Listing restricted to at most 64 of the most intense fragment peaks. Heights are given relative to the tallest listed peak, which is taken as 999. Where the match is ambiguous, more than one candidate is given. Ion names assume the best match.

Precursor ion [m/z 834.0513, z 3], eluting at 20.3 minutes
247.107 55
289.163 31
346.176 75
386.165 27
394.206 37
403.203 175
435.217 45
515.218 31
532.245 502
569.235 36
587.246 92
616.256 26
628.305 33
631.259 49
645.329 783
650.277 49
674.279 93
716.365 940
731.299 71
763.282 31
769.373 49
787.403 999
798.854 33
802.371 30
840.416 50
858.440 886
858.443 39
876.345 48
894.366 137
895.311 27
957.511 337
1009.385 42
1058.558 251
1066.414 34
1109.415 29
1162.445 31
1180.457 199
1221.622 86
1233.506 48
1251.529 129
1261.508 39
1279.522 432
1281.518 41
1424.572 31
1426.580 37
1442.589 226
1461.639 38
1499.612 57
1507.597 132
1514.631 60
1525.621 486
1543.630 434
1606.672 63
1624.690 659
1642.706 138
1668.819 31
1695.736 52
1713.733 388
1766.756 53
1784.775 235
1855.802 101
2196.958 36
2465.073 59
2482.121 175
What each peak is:
289.163,y2
386.165,N[Deamidated]GNV internal
394.206,y7^2
403.203,y3
515.218,y4-NH3
532.245,y4
569.235,b6-H2O
587.246,b6
628.305,y5-NH3
645.329,y5
674.279,b7
716.365,y6
731.299,b8
787.403,y7
840.416,y8-H2O
858.443,y8
876.345,b9-H2O
894.366,b9
957.511,y9
1009.385,b10
1058.558,y10
1066.414,b11
1162.445,b12-H2O
1180.457,b12
1221.622,y11
1251.529,a13
1261.508,b13-H2O
1279.522,b13
1424.572,b14-H2O
1442.589,b14
1525.621,b15-H2O
1543.630,b15
1624.690,b16-H2O
1642.706,b16
1695.736,b17-H2O
1713.733,b17
1766.756,b18-H2O
1784.775,b18
1855.802,b19
2196.958,y21-H2O
Ranked matches: {"GIDGPM[Oxidation]SGYN[Deamidated]GNVYTVAAALENNR": 0.95}
Modified residues: oxidation on M6 and deamidation on N10
Chemical formula: C105H162N30O39S
Theoretical neutral mass: 2499.1336 Da
Precursor error: -0.6 ppm
Explained intensity: 80%
Backbone bonds with an ion: 17 of 23
Source protein: Outer membrane autotransporter barrel domain protein (Amuc_0687, B2UPY9)
Position in protein: 658-681
Species: Akkermansia muciniphila
Precursor neutral mass: 2499.132 Da
Stretches of unproven order: G1-M6, N23-R24

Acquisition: The sample is from Akkermansia muciniphila ATCC BAA-835. Sample conditions: strain: ATCC BAA-835; treatment: monoculture; medium: BHI base medium; material: cell pellet; time: 24 h. The proteins underwent trypsin digestion. Mass spectrometer: timsTOF Pro.